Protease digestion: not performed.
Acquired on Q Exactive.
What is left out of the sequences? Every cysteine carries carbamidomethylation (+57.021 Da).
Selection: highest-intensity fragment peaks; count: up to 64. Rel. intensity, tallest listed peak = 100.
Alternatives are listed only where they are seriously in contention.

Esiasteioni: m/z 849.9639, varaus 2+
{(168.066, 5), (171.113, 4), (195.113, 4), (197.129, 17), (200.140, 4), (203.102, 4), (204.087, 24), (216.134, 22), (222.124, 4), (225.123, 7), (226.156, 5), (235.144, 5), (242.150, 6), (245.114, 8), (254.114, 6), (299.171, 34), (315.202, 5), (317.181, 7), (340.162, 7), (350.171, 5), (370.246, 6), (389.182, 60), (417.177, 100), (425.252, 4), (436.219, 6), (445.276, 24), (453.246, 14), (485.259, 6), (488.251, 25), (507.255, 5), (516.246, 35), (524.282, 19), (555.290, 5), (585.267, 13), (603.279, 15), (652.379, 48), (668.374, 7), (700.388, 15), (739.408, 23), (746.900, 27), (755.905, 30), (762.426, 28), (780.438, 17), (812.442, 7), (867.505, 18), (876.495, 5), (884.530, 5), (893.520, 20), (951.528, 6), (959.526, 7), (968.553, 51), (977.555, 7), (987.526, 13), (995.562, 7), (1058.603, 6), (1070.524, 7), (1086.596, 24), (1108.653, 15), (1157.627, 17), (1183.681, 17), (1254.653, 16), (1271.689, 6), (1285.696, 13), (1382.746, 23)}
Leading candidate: [-17.0265]-QAAYVSKPGANLAKQIG (prob. 99%)
Mods: cyclisation to pyroglutamate on the N-terminus | Mass error: +1.9 ppm | Matched intensity: 56% | Cleavages seen: 10 of 16 | Protein match: Hepatocyte growth factor receptor (Met, P16056) | Location: 317-333 | Observed mass: 1697.913 Da | Order not fixed by the main ion series: Q1-A3, P8-N11, L12-A13
Ion assignments: 317.18: y3, 445.28: y4, 968.55: y10, 1183.68: y12, 254.11: b3, 417.18: b4, 516.25: b5, 603.28: b6, 1070.52: b11, 1254.65: b13, 1382.75: b14, 755.91: b15 2+, 812.44: b16 2+, 171.11: y2-H2O, 299.17: y3-H2O, 951.53: y10-NH3, 585.27: b6-H2O, 746.90: b15-H2O 2+, 389.18: a4, 488.25: a5, 315.20: VSK internal, 340.16: PGAN internal, 350.17: YVS internal, 370.25: KQI internal, 453.25: PGANL internal, 524.28: PGANLA internal